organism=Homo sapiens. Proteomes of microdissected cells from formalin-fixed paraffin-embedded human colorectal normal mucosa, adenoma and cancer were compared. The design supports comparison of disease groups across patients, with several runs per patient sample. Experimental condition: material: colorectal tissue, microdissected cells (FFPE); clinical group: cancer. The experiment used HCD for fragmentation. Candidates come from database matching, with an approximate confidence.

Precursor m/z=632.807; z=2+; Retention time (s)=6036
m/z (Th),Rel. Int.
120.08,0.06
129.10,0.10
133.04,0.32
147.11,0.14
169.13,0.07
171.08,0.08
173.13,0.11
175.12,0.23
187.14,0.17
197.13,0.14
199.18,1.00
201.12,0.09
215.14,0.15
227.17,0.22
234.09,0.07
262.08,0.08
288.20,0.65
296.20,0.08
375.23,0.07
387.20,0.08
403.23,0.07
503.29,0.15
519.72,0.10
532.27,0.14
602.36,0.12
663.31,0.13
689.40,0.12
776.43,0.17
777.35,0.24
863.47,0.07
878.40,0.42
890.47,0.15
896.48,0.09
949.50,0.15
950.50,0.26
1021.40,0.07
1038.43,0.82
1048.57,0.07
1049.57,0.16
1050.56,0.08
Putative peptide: LIC(+57.02)TNMEDLR
Confidence in the match: very likely, 90%
Other candidates: -
Mods: carbamidomethylation on C3
Elemental formula: C51H89N15O18S2
Calculated monoisotopic mass: 1263.5951 Da
Share of listed intensity explained: 62%
Bonds covered: 8 of 9
Measured neutral mass: 1263.599 Da
Order taken from the database: none
Fragment assignments: {"133.04": "imm. C(cam)", "175.12": "y1", "199.18": "a2", "227.17": "b2", "234.09": "int. C(+57.02)T-28", "262.08": "int. C(+57.02)T", "288.20": "y2", "387.20": "b3", "403.23": "y3", "519.72": "y8^2+", "532.27": "y4", "663.31": "y5", "777.35": "y6", "878.40": "y7", "1021.40": "y8-17", "1038.43": "y8"}